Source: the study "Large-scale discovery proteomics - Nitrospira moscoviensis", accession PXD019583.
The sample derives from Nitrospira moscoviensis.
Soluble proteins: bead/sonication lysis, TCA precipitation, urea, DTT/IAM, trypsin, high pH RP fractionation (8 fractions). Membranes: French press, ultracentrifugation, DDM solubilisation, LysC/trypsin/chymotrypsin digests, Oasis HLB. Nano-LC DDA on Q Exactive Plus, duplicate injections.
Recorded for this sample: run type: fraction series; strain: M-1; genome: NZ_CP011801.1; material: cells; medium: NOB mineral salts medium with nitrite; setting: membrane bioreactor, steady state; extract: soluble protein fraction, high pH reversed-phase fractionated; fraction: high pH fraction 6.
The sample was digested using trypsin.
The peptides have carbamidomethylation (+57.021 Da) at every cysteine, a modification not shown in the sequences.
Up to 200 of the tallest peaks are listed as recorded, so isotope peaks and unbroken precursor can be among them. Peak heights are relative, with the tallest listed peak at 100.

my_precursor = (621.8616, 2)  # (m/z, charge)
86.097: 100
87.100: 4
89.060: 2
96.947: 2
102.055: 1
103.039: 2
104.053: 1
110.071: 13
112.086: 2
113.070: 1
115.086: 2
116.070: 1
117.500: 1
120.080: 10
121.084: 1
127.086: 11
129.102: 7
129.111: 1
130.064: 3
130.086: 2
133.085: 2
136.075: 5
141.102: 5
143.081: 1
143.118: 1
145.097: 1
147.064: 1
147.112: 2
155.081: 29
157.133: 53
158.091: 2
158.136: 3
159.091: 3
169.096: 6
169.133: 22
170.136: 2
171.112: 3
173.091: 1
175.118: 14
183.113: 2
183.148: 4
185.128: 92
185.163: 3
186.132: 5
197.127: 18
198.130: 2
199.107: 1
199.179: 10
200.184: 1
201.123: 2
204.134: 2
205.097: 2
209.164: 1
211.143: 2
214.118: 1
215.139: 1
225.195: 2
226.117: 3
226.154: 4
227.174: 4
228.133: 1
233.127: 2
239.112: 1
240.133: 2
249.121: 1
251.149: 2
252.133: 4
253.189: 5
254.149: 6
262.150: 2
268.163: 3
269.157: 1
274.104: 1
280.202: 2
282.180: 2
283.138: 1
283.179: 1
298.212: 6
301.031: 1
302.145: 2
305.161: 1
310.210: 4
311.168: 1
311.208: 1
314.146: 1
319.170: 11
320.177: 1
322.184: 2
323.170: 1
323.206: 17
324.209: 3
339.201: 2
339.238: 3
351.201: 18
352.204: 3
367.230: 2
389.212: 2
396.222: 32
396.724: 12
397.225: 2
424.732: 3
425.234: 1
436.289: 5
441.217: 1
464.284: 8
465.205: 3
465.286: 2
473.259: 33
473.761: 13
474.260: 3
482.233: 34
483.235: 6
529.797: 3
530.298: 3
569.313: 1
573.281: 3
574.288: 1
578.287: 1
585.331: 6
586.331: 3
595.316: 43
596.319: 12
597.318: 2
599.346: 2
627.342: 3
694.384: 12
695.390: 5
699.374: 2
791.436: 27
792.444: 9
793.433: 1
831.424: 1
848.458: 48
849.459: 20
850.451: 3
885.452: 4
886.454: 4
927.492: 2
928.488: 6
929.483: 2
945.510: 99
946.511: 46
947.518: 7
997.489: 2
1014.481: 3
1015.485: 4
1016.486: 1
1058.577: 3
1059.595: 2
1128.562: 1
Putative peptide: ALLPGPVIYGSR - 99%
Mods: none; Formula: C58H95N15O15; Backbone bonds with an ion: 10 of 11; Protein: DUF3422 domain-containing protein (NITMOv2_3590, A0A0K2GH96); Location: 157-168; Observed mass: 1241.709 Da
Assignments: 86.097 (immonium L/I), 945.510 (y9), 185.128 (b2), 157.133 (a2), 848.458 (y8), 946.511 (y9+i), 595.316 (y5), 482.233 (y4), 473.259 (y9^2), 396.222 (y7^2), 155.081 (int. PG), 791.436 (y7), 169.133 (int. PV-CO), 849.459 (y8+i), 351.201 (int. PGPV), 197.127 (int. PV), 175.118 (y1), 473.761 (y9^2+i), 396.724 (y7^2+i), 596.319 (y5+i), 694.384 (y6), 127.086 (int. PG-CO), 319.170 (y3), 199.179 (int. LL-CO), 792.444 (y7+i), 464.284 (int. PGPVI), 947.518 (y9+2i), 483.235 (y4+i), 928.488 (y9-NH3), 254.149 (int. GPV), 298.212 (b3), 186.132 (b2+i), 136.075 (immonium Y), 695.390 (y6+i), 87.100 (immonium L/I+i), 183.148 (int. LP-CO), 310.210 (int. PVI), 227.174 (int. LL), 252.133 (int. PGP), 474.260 (y9^2+2i), 158.136 (a2+i), 530.298 (int. PVIYG), 352.204 (int. PGPV+i), 424.732 (y8^2), 268.163 (int. LPG), 529.797 (y10^2), 465.205 (y4-NH3), 211.143 (int. LP), 262.150 (y2), 280.202 (b3-H2O), 302.145 (y3-NH3), 927.492 (y9-H2O), 597.318 (y5+2i), 112.086 (immonium R-NH3), 929.483 (y9-NH3+i), 397.225 (y7^2+2i), 465.286 (int. PGPVI+i), 170.136 (int. PV-CO+i), 158.091 (y1-NH3), 367.230 (int. GPVI), 198.130 (int. PV+i), 578.287 (y5-NH3), 425.234 (y8^2+i), 200.184 (int. LL-CO+i), 831.424 (y8-NH3), 320.177 (y3+i)